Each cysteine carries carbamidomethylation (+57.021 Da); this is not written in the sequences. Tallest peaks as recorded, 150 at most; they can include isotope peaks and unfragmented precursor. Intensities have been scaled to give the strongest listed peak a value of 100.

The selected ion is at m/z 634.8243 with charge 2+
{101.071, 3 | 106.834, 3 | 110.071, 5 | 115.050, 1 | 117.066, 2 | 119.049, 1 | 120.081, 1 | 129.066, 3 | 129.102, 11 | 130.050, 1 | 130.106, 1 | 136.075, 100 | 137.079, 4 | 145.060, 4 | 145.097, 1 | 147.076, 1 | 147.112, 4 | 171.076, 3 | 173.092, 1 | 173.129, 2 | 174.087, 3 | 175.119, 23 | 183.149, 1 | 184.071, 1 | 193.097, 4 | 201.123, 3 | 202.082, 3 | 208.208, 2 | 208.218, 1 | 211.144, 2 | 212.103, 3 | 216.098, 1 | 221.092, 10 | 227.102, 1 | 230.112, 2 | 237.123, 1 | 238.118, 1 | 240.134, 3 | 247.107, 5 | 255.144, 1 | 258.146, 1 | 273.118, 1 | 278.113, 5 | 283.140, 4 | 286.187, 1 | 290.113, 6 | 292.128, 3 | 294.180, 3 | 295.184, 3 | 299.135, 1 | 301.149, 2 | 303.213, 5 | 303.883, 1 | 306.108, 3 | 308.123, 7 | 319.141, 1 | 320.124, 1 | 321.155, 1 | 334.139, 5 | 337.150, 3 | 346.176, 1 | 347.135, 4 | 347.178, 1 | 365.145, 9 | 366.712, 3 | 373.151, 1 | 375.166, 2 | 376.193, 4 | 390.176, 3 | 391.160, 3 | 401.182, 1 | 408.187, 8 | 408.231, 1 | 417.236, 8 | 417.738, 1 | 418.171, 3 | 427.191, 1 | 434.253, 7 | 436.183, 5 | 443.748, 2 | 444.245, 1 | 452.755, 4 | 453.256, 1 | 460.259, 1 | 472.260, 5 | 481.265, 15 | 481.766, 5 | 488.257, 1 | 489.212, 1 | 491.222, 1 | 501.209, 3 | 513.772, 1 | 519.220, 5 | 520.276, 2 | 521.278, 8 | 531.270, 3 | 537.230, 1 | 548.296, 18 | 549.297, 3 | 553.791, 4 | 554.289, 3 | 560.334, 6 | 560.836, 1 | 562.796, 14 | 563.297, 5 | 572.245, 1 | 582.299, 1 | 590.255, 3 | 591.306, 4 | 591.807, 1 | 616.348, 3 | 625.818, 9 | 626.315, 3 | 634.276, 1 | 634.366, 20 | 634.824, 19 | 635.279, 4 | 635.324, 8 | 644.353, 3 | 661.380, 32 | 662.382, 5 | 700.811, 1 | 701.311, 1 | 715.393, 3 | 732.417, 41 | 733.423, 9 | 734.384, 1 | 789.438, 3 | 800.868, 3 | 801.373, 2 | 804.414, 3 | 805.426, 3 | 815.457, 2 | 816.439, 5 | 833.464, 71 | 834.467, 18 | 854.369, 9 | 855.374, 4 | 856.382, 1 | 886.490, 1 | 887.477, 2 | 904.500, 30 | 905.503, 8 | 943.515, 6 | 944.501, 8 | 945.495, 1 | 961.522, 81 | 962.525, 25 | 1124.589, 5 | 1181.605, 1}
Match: SGYGATALNMKR
Est. probability: 0.99
Precursor mass error: -0.2 ppm
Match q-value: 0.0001
Organism: Homo sapiens
Interpreted peaks:
y_1	175.12
y_2	303.21
y_3	434.25
y_4	548.30
y_5	661.38
y_6	732.42
y_6++	366.71
y_7	833.46
y_7++	417.24
y_8	904.50
y_8++	452.76
y_9	961.52
y_9++	481.27
y_10	1124.59
y_10++	562.80
y_11	1181.61
y_11++	591.31
b_2	145.06
b_3	308.12
b_4	365.15
b_5	436.18
b_6	537.23
y_2-NH3	286.19
y_4-NH3	531.27
y_5-NH3	644.35
y_6-NH3	715.39
y_7-H2O	815.46
y_7-NH3	816.44
y_7-H2O++	408.23
y_8-H2O	886.49
y_8-NH3	887.48
y_8-H2O++	443.75
y_9-H2O	943.52
y_9-NH3	944.50
y_9-H2O++	472.26
y_10-H2O++	553.79
y_11-H2O++	582.30
b_3-H2O	290.11
b_4-H2O	347.14
b_5-H2O	418.17
b_6-H2O	519.22
b_7-H2O	590.26
a_2	117.07
a_4	337.15
a_5	408.19
parent-H2O++	625.82
parent++	634.82
internal-GA-CO	101.07
internal-GA	129.07
internal-AT-CO	145.10
internal-AT	173.09
internal-GY-CO	193.10
internal-GAT-H2O	212.10
internal-GY	221.09
internal-GAT	230.11
internal-GYG	278.11
internal-YGA	292.13
internal-GATA	301.15
imm. Y	136.08
imm. Y 13C	137.08
y_7++ 13C	417.74
y_8-H2O++ 13C	444.25
y_8++ 13C	453.26
y_9++ 13C	481.77
y_4 13C	549.30
y_10-H2O++ 13C	554.29
y_10++ 13C	563.30
y_11++ 13C	591.81
parent-H2O++ 13C	626.32
parent++ 13C	635.32
y_5 13C	662.38
y_6 13C	733.42
y_7 13C	834.47
y_8 13C	905.50
y_9 13C	962.53

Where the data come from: The biological material was derived from Homo sapiens. Sample details: material: right atrium biopsy; clinical group: mitral valve regurgitation; fraction: 4. Proteolysis was carried out with trypsin. Instrument = Q Exactive; fragmentation = HCD.